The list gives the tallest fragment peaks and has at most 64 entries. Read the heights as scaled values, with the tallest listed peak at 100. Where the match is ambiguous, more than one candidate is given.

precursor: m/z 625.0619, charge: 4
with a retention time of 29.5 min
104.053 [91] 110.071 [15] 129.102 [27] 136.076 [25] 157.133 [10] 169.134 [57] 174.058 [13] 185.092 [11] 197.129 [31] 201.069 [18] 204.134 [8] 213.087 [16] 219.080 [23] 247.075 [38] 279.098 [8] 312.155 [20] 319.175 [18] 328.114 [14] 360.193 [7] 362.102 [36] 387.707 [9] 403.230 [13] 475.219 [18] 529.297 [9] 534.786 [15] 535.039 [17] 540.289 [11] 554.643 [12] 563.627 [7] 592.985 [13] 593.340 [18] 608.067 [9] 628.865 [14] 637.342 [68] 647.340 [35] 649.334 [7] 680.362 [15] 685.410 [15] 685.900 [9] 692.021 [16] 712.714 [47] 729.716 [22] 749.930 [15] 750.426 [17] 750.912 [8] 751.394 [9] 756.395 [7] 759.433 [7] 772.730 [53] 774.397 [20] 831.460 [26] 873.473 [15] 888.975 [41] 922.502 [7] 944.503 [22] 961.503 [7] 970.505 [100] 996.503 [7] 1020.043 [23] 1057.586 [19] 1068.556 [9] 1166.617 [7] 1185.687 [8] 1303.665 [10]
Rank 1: MDDPVYDYELAKLAVHPHAQGK (firm)
Formula: C112H169N29O34S
Calculated monoisotopic mass: 2496.2107 Da
Error: +3.1 ppm
Precursor neutral mass: 2496.218 Da
Residues whose order the peaks leave open: M1-D2, A19-Q20, G21-K22
Peak identities: 970.505 (y17++), 104.053 (imm(M)), 637.342 (y6), 169.134 (internal PV-CO), 712.714 (y19+++), 888.975 (y16++), 247.075 (b2), 362.102 (b3), 647.340 (y17+++), 197.129 (internal PV), 129.102 (y1-H2O), 831.460 (y15++), 136.076 (imm(Y)), 1020.043 (y18++), 219.080 (a2), 944.503 (y9), 312.155 (internal DPV), 774.397 (y7), 1057.586 (y10), 319.175 (y6++), 593.340 (y11++), 475.219 (internal DPVY), 535.039 (y19++++ 13C), 750.426 (y14++ 13C), 213.087 (internal DP), 749.930 (y14++), 534.786 (y19++++), 685.410 (y13++), 110.071 (imm(H)), 680.362 (y18+++), 873.473 (y8), 328.114 (internal DDP), 628.865 (y12++), 592.985 (y16+++), 403.230 (y4), 554.643 (y15+++), 185.092 (internal DP-CO), 540.289 (y5), 529.297 (y10++), 387.707 (y7++), 279.098 (internal YD), 204.134 (y2), 1185.687 (y11), 961.503 (y17-H2O++), 360.193 (internal PVY)

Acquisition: Sample source (organism): Akkermansia muciniphila ATCC BAA-835. Recorded for this sample: strain: MucT (ATCC BAA-835); material: cells; medium: basal medium; treatment: vehicle control; time: 21 h. The protein sample was treated with trypsin for digestion. Precursors were fragmented using HCD; instrument: Orbitrap Exploris 480.